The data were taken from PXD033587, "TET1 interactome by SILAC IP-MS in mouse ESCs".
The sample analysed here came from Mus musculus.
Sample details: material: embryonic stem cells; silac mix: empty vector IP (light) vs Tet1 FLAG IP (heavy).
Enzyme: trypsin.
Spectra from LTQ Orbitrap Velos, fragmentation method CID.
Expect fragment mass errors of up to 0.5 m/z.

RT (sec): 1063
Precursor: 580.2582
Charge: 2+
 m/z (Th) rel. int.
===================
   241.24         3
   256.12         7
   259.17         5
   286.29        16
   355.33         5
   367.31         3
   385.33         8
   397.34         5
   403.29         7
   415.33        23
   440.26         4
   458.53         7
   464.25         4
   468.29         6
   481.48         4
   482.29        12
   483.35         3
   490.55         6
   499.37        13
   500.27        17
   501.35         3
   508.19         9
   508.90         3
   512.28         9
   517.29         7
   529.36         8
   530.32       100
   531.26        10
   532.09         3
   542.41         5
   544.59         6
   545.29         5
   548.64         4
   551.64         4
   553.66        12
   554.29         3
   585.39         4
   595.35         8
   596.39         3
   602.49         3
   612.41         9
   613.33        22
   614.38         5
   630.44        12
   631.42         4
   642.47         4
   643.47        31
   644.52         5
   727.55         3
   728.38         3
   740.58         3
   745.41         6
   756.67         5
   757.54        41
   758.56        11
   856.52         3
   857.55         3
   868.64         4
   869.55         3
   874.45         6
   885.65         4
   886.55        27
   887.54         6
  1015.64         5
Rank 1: GSEENLDETR(+10.01)
Confidence in the match: high
Lower-ranked matches: none
Modified residues: a heavy SILAC label on R10; Formula: C38[13C]6H72N10[15N]4O22; Mass error: -0.8 ppm; Organism: Mus musculus; Precursor neutral mass: 1158.502 Da
Assignments: y2 = 286.29; y3 = 415.33; y4 = 530.32; y5 = 643.47; y6 = 757.54; y7 = 886.55; y8 = 1015.64; b4 = 403.29; b5 = 517.29; b6 = 630.44; b7 = 745.41; b8 = 874.45; y3-H2O = 397.34; y4-H2O = 512.28; b3-H2O = 256.12; b4-H2O = 385.33; b5-NH3 = 500.27; b6-H2O = 612.41; b6-NH3 = 613.33; b7-NH3 = 728.38; b8-H2O = 856.52; b5-H2O or y8-H2O++ = 499.37; b5-NH3 M+1 = 501.35; y4 M+1 = 531.26; b6-NH3 M+1 = 614.38; b6 M+1 = 631.42; y5 M+1 = 644.52; y6 M+1 = 758.56; y7 M+1 = 887.54